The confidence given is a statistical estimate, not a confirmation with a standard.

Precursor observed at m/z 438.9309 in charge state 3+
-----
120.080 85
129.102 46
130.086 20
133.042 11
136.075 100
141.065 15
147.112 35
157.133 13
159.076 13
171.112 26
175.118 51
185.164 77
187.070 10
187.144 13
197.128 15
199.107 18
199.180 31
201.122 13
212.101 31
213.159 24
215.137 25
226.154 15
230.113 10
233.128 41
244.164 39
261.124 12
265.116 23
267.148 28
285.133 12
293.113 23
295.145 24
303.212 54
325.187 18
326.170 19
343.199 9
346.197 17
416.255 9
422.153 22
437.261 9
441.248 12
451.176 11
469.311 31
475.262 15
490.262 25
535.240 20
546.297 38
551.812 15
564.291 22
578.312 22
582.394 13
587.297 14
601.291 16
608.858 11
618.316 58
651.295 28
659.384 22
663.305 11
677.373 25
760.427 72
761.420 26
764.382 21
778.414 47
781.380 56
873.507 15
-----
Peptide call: VLGTAITIAGDKR
Estimated probability: 0.99
Modifications: none | Molecular formula: C57H103N17O18 | Explained intensity: 26% | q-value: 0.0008 | Protein match: ETS class transcription factor (ets-6, O01525) | Residues: 789-801 | Order not shown by the fragments: V1-L2, G3-A5, G10-D11
Labelled peaks: 175.118 is y1, 185.164 is a2, 212.101 is int. GTA-H2O, 213.159 is b2, 230.113 is int. GTA, 303.212 is y2, 343.199 is int. LGTA, 437.261 is y8++, 475.262 is y4, 546.297 is y5, 551.812 is y11++, 659.384 is y6, 760.427 is y7, 873.507 is y8

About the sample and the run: organism=Caenorhabditis elegans. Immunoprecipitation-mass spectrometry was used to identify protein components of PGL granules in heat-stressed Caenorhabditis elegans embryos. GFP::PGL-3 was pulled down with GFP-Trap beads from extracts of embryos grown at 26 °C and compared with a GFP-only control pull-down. Conditions of this sample: material: embryos; treatment: heat stress (26 °C); extract: GFP-Trap immunoprecipitation. Digest: trypsin. Instrument = Orbitrap Exploris 480; fragmentation = HCD.